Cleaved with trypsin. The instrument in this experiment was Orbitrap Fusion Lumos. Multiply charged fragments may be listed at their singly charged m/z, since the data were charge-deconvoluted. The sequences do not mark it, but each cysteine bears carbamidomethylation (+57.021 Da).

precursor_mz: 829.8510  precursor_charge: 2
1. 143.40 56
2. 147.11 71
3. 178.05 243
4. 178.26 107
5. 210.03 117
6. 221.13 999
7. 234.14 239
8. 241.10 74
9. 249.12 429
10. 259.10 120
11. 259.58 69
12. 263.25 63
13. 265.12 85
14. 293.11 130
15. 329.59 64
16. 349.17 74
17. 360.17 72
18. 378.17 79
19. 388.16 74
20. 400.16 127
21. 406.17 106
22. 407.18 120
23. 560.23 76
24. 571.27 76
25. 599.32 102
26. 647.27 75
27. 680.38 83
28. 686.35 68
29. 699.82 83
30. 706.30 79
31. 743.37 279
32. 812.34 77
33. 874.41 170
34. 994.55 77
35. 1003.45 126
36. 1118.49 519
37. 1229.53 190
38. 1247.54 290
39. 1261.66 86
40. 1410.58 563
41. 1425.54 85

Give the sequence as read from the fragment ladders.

The uncharged mass of the precursor at m/z 829.8510 (2+) is 1657.687 Da.

y series, C-terminal residue first, counted from water plus a proton (19.018):
y1 147.11: +128.09 = K
y2 234.14: +87.03 = S
y3 349.17: +115.03 = D
y5 599.32: +250.15 = tentatively H + L/I, order unknown
y6 686.35: +87.03 = S
y7 743.37: +57.02 = G
y8 874.41: +131.04 = M
y9 1003.45: +129.04 = E
y10 1118.49: +115.04 = D
y11 1247.54: +129.05 = E
y12 1410.58: +163.04 = Y
From the last y ion to the whole peptide (MH+): 248.11 = tentatively F + T, order unknown

These steps get as far as {248.11}YEDEMGS{250.15}DSK, leaving the gaps open.

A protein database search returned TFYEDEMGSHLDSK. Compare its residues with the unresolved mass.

Gap 248.11 -> TF (248.116)
Gap 250.15 -> HL (250.143)
The peptide's calculated mass is 1657.693 Da.

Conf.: high, 99%
Identified fragments: 147.11 y1; 234.14 y2; 349.17 y3; 599.32 y5; 686.35 y6; 743.37 y7; 874.41 y8; 1003.45 y9; 1118.49 y10; 1247.54 y11; 1410.58 y12; 249.12 b2; 1229.53 y11-H2O; 221.13 a2; 265.12 internal YE-CO; 293.11 internal YE